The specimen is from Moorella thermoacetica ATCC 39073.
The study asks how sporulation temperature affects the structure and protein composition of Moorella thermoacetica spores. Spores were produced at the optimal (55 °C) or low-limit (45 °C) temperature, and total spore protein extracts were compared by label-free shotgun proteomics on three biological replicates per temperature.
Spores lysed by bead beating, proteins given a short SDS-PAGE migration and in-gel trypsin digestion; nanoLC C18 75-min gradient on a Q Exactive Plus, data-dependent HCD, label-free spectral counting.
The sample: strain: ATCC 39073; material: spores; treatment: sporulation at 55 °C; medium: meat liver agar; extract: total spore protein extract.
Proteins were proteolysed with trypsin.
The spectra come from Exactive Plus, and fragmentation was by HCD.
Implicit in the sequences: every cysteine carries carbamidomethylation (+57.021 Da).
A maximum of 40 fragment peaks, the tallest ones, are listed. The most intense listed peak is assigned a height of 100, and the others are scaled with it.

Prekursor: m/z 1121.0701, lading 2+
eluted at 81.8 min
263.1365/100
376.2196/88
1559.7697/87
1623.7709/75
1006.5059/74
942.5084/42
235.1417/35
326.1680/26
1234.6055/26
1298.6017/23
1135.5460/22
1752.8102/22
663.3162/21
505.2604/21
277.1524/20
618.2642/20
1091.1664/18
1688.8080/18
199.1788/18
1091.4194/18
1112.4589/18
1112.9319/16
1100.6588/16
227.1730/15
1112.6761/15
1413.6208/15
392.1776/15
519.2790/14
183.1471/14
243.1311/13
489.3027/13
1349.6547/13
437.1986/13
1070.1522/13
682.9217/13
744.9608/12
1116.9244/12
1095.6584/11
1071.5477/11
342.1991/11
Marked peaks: 663.3162 (y5+), 1006.5059 (y8+ +PFV), 1135.5460 (y9+ +E), 1298.6017 (y10+ +Y), 1623.7709 (y13+ +PLD), 1752.8102 (y14+ +E), 263.1365 (b2+ +VY), 376.2196 (b3+ +L), 489.3027 (b4+ +I), 942.5084 (y8-CH4SO+), 1071.5477 (y9-CH4SO+), 1234.6055 (y10-CH4SO+), 1559.7697 (y13-CH4SO+), 1688.8080 (y14-CH4SO+), 235.1417 (a2+), 199.1788 (int LI-CO), 227.1730 (int LI), 243.1311 (int IE), 277.1524 (int YL), 326.1680 (int PLD), 392.1776 (int LDY), 519.2790 (int YLIE)
Likeliest peptide: VYLIEPLDYEPFVNLM[Oxidation]NR [high]
Molecular formula: C104H157N23O30S | Calculated monoisotopic mass: 2240.1187 Da | Mass error: +3.1 ppm | Intensity explained: 74% | Bonds covered: 8 of 17 | Precursor neutral mass: 2240.126 Da